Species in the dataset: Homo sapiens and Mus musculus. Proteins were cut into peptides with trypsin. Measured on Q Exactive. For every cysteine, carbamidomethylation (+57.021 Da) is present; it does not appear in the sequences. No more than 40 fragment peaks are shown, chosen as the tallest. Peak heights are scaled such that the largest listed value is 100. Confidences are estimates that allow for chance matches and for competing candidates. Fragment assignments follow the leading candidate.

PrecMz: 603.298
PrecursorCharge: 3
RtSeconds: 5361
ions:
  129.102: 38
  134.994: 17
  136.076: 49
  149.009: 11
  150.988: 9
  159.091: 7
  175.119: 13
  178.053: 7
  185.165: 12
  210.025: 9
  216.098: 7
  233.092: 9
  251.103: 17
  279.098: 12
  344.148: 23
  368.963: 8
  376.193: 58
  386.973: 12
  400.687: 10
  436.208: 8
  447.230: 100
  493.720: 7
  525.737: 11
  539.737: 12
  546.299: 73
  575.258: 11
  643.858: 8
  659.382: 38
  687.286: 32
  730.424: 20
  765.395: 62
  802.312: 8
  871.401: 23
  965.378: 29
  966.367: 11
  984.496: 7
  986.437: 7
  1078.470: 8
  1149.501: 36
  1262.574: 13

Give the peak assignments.
y1 +R 175.119, y4 +GGS 376.193, y5 +A 447.230, y6 +V 546.299, y7 +L 659.382, y8 +A 730.424, y15 2+ 765.395, b2 +YD 279.098, b8 965.378, b9 +I 1078.470, b9 2+ 539.737, b10 +A 1149.501, b10 2+ 575.258, b11 +L 1262.574, a2 251.103, internal PCRSAD 687.286, immonium Y 136.076

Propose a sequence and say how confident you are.
1. YDPCRSADIALVAGGSR | 99%

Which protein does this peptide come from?
Large ribosomal subunit protein uL2m (MRPL2, Q5T653, Homo sapiens), residues 131 to 147; the same sequence is also encoded elsewhere (other genes: 1).

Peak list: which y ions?
y1, y4, y5, y6, y7, y8 and y15.

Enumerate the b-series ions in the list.
b2, b8, b9, b10 and b11.